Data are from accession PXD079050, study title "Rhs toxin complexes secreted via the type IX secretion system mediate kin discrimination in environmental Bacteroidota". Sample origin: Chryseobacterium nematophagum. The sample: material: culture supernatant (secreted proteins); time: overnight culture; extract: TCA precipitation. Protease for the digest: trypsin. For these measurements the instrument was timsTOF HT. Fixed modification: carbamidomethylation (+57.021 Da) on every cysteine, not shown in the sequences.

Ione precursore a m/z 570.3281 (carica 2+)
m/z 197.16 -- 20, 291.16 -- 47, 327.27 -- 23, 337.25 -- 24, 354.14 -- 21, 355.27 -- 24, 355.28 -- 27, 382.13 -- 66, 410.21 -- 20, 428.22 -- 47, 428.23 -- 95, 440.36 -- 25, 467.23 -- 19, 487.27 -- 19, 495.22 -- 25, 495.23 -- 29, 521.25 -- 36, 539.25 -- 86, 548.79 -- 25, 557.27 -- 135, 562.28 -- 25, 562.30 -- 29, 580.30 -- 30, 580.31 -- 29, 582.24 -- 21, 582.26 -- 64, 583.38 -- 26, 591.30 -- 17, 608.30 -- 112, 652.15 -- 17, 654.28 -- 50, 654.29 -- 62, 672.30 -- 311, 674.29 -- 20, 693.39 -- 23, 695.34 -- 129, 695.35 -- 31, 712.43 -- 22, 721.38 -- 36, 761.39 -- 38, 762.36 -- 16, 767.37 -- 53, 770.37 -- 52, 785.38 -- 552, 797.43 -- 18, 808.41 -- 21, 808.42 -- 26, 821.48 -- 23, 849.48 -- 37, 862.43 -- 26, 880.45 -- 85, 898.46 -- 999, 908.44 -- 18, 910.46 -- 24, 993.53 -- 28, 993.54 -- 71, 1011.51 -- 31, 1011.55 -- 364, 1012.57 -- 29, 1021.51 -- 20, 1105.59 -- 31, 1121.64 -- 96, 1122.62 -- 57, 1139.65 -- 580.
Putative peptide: KIIIDEHSGK, probability 0.99
Modified residues: none
Elemental formula: C50H86N14O16
Monoisotopic mass: 1138.6346 Da
Backbone bonds with an ion: 8 of 9
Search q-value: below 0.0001
Species: Chryseobacterium nematophagum
Ions assigned:
mz,ion
291.16,y3
327.27,a3
337.25,b3-H2O
355.27,b3
382.13,internal-DEH
410.21,y4-H2O
428.23,y4
495.22,internal-IDEH
539.25,y5-H2O
557.27,y5
583.38,b5
654.29,y6-H2O
672.30,y6
712.43,b6
767.37,y7-H2O
785.38,y7
849.48,b7
880.45,y8-H2O
898.46,y8
993.54,b9
1011.55,y9
1139.65,prec